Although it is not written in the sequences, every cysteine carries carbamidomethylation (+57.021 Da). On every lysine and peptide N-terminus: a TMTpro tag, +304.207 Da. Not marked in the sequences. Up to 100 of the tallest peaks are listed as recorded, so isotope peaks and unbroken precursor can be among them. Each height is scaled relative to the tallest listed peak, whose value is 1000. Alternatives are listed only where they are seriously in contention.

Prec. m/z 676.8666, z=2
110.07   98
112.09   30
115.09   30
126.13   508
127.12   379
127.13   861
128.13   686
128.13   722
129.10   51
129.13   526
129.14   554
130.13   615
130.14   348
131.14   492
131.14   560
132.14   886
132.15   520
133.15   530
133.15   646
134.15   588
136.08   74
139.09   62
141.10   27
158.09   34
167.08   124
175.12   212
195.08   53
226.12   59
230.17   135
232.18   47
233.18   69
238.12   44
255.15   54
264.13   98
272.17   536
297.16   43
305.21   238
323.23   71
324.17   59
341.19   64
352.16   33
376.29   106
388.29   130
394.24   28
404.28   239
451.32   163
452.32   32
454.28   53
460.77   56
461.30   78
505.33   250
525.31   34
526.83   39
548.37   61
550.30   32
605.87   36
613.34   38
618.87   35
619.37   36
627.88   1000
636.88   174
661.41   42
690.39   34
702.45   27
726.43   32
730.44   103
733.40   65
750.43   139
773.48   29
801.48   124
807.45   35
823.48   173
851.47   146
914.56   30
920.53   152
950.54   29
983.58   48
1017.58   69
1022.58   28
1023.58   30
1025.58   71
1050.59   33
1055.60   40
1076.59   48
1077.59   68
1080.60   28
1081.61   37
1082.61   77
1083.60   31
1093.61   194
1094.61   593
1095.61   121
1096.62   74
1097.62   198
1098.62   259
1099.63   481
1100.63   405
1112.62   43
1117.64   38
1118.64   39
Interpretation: VTPQAIS[Phospho]PR
Confidence in the match: near certain, 99%
Molecular formula: C50[13C]7H99N14[15N]2O19P | Bond coverage: 7 of 8 | Source protein: Rho GTPase-activating protein 33 (ARHGAP33, O14559) | Position in protein: 774-782 | Measured neutral mass: 1351.719 Da | Order not fixed by the main ion series: P3-Q4
Peak annotations:
175.12	y1
272.17	y2
404.28	b1
505.33	b2
730.44	b4
801.48	b5
914.56	b6
158.09	y1-NH3
255.15	y2-NH3
341.19	y3-H3PO4
454.28	y4-H3PO4
525.31	y5-H3PO4
750.43	y7-H3PO4
851.47	y8-H3PO4
983.58	b7-H3PO4
376.29	a1
702.45	a4
773.48	a5
627.88	parent-H3PO4^2
297.16	int. PQA
112.09	imm. R-NH3
305.21	tag ion
126.13	tag reporter
127.12	tag reporter
127.13	tag reporter
128.13	tag reporter
128.13	tag reporter
129.13	tag reporter
129.14	tag reporter
130.13	tag reporter
130.14	tag reporter
131.14	tag reporter
131.14	tag reporter
132.14	tag reporter
132.15	tag reporter
133.15	tag reporter
133.15	tag reporter
134.15	tag reporter

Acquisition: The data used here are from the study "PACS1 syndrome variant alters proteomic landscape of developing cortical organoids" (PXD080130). Sample from Homo sapiens. The peptides come from proteins digested with trypsin. Precursors were fragmented using HCD; instrument: Orbitrap Fusion Lumos.